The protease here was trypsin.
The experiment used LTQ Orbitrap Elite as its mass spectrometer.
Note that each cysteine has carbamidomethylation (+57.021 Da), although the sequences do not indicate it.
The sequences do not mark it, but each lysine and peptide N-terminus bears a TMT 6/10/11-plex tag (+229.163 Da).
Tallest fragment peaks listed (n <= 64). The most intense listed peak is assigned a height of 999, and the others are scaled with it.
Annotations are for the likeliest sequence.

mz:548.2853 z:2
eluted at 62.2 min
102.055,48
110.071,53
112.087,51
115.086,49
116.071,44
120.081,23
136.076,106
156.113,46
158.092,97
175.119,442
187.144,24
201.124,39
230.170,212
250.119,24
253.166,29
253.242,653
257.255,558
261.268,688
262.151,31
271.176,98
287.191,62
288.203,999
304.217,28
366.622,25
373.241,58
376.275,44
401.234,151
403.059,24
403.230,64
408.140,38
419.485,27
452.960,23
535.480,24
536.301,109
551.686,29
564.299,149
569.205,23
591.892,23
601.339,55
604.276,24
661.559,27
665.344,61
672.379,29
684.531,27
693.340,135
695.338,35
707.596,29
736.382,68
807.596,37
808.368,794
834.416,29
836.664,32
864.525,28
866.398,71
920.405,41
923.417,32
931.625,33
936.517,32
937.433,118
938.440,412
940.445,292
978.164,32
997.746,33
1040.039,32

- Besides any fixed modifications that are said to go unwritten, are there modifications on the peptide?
  Negative.

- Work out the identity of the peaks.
  * 102.055 = immonium E
* 112.087 = immonium R-NH3
* 136.076 = immonium Y
* 158.092 = y1-NH3
* 175.119 = y1
* 230.170 = tag ion
* 271.176 = y2-NH3
* 287.191 = b1
* 288.203 = y2
* 373.241 = a2
* 401.234 = b2
* 403.230 = y3
* 408.140 = YED internal
* 536.301 = a3
* 564.299 = b3
* 665.344 = a4
* 693.340 = b4
* 695.338 = y5
* 808.368 = b5

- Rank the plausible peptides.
  GNYEDLR
Match confidence: 99%

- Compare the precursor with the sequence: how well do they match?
  Theory gives m/z 548.2852; the error is then +0.1 ppm.

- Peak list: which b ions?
  b1, b2, b3, b4 and b5.

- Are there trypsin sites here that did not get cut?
  None were missed.